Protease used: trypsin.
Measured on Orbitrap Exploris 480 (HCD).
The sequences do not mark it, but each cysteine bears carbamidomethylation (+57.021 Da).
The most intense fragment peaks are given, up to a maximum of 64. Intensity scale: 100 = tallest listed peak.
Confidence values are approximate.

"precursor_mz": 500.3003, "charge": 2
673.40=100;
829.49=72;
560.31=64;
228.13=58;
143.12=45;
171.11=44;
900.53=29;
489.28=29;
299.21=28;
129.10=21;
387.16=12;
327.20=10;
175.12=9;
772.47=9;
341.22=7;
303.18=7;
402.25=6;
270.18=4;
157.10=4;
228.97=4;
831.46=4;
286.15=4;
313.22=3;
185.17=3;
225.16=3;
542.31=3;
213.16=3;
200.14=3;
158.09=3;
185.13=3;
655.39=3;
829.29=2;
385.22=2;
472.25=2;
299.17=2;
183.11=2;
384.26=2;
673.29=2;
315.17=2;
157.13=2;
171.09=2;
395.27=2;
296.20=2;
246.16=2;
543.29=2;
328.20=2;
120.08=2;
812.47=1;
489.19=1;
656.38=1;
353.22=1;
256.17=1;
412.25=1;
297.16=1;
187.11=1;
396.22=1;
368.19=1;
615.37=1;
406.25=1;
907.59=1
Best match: VAGVLASVGAR [very high, 99%]
PTMs: none | Formula: C43H78N14O13 | Calculated monoisotopic mass: 998.5873 Da | Precursor error: -1.2 ppm | Order taken from the database: none
Annotated peaks: y7 (673.40); y9 (829.49); y6 (560.31); b3 (228.13); a2 (143.12); b2 (171.11); y10 (900.53); y5 (489.28); a4 (299.21); int. GV-28 (129.10); b4 (327.20); y1 (175.12); y8 (772.47); int. AGVL (341.22); y3 (303.18); y4 (402.25); int. GVL (270.18); int. GV (157.10); y3-17 (286.15); int. VL-28 (185.17); y6-18 (542.31); int. VL (213.16); a3 (200.14); y1-17 (158.09); int. LA (185.13); y7-18 (655.39); y4-17 (385.22); y5-17 (472.25); int. ASVG (315.17); int. LA-28 (157.13); y2 (246.16); y6-17 (543.29); y7-18^2 (328.20); y9-17 (812.47); int. SV (187.11); y9-18^2 (406.25)